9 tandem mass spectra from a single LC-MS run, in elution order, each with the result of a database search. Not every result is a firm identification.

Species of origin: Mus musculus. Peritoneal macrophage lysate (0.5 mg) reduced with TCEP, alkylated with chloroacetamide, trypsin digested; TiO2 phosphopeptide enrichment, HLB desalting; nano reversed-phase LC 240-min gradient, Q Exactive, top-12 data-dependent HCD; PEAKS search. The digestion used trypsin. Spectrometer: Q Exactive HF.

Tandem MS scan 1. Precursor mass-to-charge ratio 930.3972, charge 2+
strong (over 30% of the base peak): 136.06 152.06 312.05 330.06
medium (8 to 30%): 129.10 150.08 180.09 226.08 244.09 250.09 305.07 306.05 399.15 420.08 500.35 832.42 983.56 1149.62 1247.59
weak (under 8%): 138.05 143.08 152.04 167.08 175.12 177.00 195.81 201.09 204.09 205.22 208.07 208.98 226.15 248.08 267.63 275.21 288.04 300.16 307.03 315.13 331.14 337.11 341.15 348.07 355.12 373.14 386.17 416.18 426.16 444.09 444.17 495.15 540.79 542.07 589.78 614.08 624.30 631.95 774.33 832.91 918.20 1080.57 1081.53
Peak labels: y2+ +KK at 275.21; y4+ +PK at 500.35; y9+ at 1081.53; b2+ +AE at 201.09; b4+ +DG at 373.14; b5+ +A at 444.17; y1-H2O+ at 129.10; y9-H3PO4+ at 983.56; y11-H3PO4++ at 624.30; b4-H2O+ at 355.12; b5-H2O+ at 426.16; a5+ at 416.18
Putative peptide: AEDGAAPS(+79.97)PSSET(+79.97)PKKK (moderate, 65%); or AEDGAAPS(+79.97)PSS(+79.97)ETPKKK (very low, 15%); or AEDGAAPS(+79.97)PS(+79.97)SETPKKK (very low, 10%)

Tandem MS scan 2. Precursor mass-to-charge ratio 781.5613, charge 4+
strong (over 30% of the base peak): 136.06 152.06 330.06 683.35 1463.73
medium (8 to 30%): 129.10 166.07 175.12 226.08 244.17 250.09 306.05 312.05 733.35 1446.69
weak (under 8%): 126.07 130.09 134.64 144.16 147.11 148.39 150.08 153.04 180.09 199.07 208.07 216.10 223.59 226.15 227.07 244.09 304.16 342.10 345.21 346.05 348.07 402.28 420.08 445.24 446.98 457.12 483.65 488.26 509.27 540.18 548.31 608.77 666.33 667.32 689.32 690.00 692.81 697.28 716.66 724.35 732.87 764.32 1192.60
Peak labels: none made
Putative peptide: no peptide assigned

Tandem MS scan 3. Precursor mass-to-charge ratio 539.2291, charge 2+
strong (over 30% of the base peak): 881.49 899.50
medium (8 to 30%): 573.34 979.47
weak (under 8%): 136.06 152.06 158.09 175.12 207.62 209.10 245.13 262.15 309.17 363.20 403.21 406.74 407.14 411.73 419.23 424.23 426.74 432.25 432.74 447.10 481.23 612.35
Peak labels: y1+ +R at 175.12; y2+ +S at 262.15; y3+ +T at 363.20; y5+ +PL at 573.34; y1-NH3+ at 158.09; y2-NH3+ at 245.13; y7-H3PO4++ at 406.74; b3-H3PO4+ at 407.14
Putative peptide: S(+79.97)RT(+79.97)PLTSR (high, 95%)

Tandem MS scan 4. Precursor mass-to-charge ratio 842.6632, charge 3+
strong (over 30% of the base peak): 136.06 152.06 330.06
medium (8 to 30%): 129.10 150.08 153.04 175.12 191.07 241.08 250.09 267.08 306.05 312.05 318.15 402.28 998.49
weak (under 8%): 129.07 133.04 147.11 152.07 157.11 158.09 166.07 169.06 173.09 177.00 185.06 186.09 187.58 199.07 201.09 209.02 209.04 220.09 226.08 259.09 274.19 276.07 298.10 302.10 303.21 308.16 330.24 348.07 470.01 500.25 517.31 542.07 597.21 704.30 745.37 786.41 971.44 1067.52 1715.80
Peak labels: none made
Putative peptide: no peptide assigned

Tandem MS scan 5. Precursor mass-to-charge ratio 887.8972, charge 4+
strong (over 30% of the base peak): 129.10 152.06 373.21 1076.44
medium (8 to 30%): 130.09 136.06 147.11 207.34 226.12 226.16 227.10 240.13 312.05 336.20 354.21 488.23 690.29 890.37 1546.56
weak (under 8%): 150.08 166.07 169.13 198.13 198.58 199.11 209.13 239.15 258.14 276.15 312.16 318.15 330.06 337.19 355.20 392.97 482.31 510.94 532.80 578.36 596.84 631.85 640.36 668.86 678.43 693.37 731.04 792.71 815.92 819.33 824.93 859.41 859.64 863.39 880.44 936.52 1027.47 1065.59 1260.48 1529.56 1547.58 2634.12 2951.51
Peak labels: y1+ +K at 147.11; y2+ +E at 276.15; y3+ +P at 373.21; y4+ +D at 488.23; y6+ +SD at 690.29; y7+ +E at 819.33; y8+ +A at 890.37; y10+ +GE at 1076.44; b2+ +KP at 226.16; b3+ +Q at 354.21; b4+ +K at 482.31; b6+ +PV at 678.43; b9++ +KEE at 532.80; b10++ +Q at 596.84; b11++ +S at 640.36; b12++ +G at 668.86; b20+++ at 731.04; y1-H2O+ at 129.10; y1-NH3+ at 130.09; y2-H2O+ at 258.14; y3-H2O+ at 355.20; y12-H3PO4+ at 1260.48; y15-H3PO4+ at 1546.56; b2-NH3+ at 209.13; b3-H2O+ at 336.20; b3-NH3+ at 337.19; b11-NH3++ at 631.85; b15-NH3++ at 815.92; b16-NH3++ at 880.44; prec-H3PO4++++ at 863.39; int(PE-CO) at 199.11; int(PQ) at 226.12; int(PE) at 227.10; int(PVD) at 312.16
Putative peptide: KPQKPVKEEQSGPVDEKGNDS(+79.97)DGEAESDDPEK (very high, 99%)

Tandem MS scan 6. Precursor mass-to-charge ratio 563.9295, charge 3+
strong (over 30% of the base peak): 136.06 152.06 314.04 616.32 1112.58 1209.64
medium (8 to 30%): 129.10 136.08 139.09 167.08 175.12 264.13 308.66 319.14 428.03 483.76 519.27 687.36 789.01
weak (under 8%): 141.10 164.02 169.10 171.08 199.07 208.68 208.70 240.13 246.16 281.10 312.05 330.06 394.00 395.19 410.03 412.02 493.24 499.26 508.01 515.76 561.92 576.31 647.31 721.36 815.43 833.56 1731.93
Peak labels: y1+ +R at 175.12; y4+ +MVN at 519.27; y5+ +P at 616.32; y5++ at 308.66; y6+ +A at 687.36; y10+ at 1112.58; y11+ +P at 1209.64; y9-H2O++ at 499.26; b2-H2O+ at 199.07; int(PPAE) at 395.19
Putative peptide: ESS(+79.97)PPPAEKAPMVNR (low, 55%); or ES(+79.97)SPPPAEKAPMVNR (very low, 35%)

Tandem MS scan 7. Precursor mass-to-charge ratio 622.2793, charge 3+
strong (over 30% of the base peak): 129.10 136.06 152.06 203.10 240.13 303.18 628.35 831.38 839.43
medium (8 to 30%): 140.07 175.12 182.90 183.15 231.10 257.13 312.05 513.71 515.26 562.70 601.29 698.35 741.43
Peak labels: y1+ +R at 175.12; y2+ +Q at 303.18; y4+ +PD at 515.26; y5+ +L at 628.35; y6+ +L at 741.43; b10++ at 562.70; b10-H3PO4++ at 513.71
Putative peptide: SSSRDSES(+79.97)AHLLPDQR (very low, 25%); or SSSRDS(+79.97)ESAHLLPDQR (very low, 20%); or S(+79.97)SSRDSESAHLLPDQR (very low, 15%); or SSS(+79.97)RDSESAHLLPDQR (very low, 15%)

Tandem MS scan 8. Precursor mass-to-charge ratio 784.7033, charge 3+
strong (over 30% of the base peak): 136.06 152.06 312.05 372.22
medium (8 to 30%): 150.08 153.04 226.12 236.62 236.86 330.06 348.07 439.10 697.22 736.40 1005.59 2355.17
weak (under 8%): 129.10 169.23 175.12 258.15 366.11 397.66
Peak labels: none made
Putative peptide: no confident match

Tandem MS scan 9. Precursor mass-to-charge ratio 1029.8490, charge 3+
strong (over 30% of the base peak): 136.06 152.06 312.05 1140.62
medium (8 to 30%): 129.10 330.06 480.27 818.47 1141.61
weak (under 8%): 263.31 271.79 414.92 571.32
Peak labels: y4+ at 480.27; y8+ at 818.47; y11+ +PPQ at 1140.62
Putative peptide: KGEPAEAEVPS(+79.97)EIKDSSLPPQPAGIPAHR (very low, 20%); or KGEPAEAEVPSEIKDSS(+79.97)LPPQPAGIPAHR (very low, 20%); or KGEPAEAEVPSEIKDS(+79.97)SLPPQPAGIPAHR (very low, 20%)